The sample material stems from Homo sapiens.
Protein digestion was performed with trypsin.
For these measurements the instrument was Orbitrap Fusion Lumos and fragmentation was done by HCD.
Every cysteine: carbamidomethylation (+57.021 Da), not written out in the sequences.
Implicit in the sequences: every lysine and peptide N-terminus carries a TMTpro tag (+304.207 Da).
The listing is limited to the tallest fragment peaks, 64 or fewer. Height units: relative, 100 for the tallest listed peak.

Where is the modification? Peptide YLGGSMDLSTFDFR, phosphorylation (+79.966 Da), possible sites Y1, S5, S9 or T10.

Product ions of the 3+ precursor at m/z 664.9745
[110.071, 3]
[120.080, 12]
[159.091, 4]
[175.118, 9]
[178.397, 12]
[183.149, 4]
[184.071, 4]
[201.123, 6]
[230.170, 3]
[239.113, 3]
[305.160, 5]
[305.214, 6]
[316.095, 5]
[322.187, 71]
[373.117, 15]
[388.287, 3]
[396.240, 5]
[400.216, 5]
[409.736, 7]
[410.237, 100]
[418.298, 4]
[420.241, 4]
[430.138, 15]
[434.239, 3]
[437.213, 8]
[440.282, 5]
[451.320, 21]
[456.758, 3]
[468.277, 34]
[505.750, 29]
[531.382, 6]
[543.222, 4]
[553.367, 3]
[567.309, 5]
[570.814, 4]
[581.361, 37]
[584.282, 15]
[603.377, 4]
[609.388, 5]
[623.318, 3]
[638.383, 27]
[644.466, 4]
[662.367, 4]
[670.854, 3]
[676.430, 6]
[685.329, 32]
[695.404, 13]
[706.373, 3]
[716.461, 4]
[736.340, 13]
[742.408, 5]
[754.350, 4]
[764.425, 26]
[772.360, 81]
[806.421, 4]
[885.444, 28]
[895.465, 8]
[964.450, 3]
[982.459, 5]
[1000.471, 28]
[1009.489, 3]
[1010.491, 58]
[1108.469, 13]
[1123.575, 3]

The site that agrees with b1 at 468.277, b2 at 581.361 and b3 at 638.383 is S5 and not Y1. Evidence: y6 at 772.360, y7 at 885.444 and y8 at 1000.471. Fits S5. Does not fit S9. Modification at S5 explains y5 at 685.329, y6 at 772.360 and y7 at 885.444; modification at T10 does not. YLGGS(+79.97)MDLSTFDFR, modified at S5.

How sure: almost certain, 99%
Fragment assignments: 175.118 y1; 322.187 y2; 437.213 y3; 584.282 y4; 685.329 y5; 772.360 y6; 885.444 y7; 1000.471 y8; 468.277 b1; 581.361 b2; 638.383 b3; 695.404 b4; 1108.469 b7; 305.160 y2-NH3; 754.350 y6-H2O; 982.459 y8-H2O; 764.425 b5-H3PO4; 895.465 b6-H3PO4; 1010.491 b7-H3PO4; 1123.575 b8-H3PO4; 440.282 a1; 553.367 a2; 201.123 internal LS; 120.080 imm F; 305.214 intact tag